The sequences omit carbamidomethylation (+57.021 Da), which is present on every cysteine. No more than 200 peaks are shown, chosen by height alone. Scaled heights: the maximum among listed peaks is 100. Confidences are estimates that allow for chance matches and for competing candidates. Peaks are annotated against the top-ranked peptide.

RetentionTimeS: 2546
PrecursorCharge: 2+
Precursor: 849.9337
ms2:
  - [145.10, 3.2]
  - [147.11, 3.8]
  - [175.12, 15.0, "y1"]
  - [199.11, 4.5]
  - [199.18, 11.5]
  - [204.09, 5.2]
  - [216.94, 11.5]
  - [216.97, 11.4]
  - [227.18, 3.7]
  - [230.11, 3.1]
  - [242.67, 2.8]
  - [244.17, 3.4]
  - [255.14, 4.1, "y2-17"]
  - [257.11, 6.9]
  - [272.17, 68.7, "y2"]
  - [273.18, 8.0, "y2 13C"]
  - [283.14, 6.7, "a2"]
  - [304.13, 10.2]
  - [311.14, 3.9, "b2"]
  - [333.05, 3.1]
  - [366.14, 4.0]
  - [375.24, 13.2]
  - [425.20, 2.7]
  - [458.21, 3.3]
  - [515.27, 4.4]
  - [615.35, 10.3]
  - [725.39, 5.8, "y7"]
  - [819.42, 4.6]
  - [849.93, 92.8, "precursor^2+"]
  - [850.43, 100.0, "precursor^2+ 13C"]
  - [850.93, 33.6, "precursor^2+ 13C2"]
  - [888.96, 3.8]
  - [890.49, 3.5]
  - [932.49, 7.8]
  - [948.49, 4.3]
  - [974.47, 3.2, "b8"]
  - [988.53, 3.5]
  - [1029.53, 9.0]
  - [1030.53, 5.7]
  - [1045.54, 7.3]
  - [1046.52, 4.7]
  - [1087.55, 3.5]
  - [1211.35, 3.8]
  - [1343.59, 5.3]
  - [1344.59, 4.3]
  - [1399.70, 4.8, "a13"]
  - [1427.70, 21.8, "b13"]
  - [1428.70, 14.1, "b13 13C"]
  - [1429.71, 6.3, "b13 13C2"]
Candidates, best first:
* YFYTGVSRPGLGEPR, probability 90%
Error: +0.2 ppm | Cleavages seen: 4 of 14 | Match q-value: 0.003 | Order not shown by the fragments: Y1-F2, Y3-R8, P9-E13

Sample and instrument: Sampled organism(s): Bos taurus. Recorded for this sample: material: anterior pituitary; time: 21 weeks of age. The digesting enzyme was trypsin. Data were collected with HCD fragmentation on Q Exactive HF.